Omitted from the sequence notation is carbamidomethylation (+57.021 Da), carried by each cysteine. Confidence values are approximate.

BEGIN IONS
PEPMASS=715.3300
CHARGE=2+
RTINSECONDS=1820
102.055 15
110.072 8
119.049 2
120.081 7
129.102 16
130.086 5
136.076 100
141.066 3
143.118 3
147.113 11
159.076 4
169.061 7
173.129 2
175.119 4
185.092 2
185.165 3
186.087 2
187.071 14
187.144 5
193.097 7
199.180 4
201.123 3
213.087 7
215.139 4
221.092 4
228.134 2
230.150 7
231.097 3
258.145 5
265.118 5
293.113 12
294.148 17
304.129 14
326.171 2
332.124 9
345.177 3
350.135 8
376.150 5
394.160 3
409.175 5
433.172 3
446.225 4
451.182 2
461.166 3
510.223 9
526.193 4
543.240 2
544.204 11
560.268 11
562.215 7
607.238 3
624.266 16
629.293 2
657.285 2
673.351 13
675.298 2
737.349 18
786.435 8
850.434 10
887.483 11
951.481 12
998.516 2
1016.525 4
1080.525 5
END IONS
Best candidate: EGYETLLNTDM[Oxidation]K
Confidence: very strong
Modified residues: oxidation on M11
Chemical formula: C60H96N14O24S
Calculated mass: 1428.6443 Da
Intensity explained: 82%
Bond coverage: 10 of 11
Protein match: Xylose isomerase (xylA2, L7VN56)
Protein positions: 193-204
Taxon: Thermoclostridium stercorarium
Neutral mass: 1428.645 Da
Stretches of unproven order: E1-G2
Peak labels: 147.113 [y1], 294.148 [y2], 409.175 [y3], 510.223 [y4], 624.266 [y5], 737.349 [y6], 850.434 [y7], 951.481 [y8], 1080.525 [y9], 187.071 [b2], 350.135 [b3], 129.102 [y1-H2O], 130.086 [y1-NH3], 230.150 [y2-CH4SO], 345.177 [y3-CH4SO], 446.225 [y4-CH4SO], 560.268 [y5-CH4SO], 607.238 [y5-NH3], 673.351 [y6-CH4SO], 786.435 [y7-CH4SO], 887.483 [y8-CH4SO], 1016.525 [y9-CH4SO], 169.061 [b2-H2O], 332.124 [b3-H2O], 461.166 [b4-H2O], 562.215 [b5-H2O], 675.298 [b6-H2O], 102.055 [a1], 159.076 [a2], 187.144 [internal TL-CO], 193.097 [internal GY-CO], 213.087 [internal ET-H2O], 215.139 [internal TL], 221.092 [internal GY], 228.134 [internal LN], 231.097 [internal ET], 265.118 [internal YE-CO], 293.113 [internal YE], 376.150 [internal YET-H2O], 394.160 [internal YET], 451.182 [internal GYET], 136.076 [imm Y]

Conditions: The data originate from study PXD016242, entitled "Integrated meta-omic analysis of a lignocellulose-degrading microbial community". The peptides result from digestion with trypsin. Instrument: Q Exactive (fragmentation by HCD).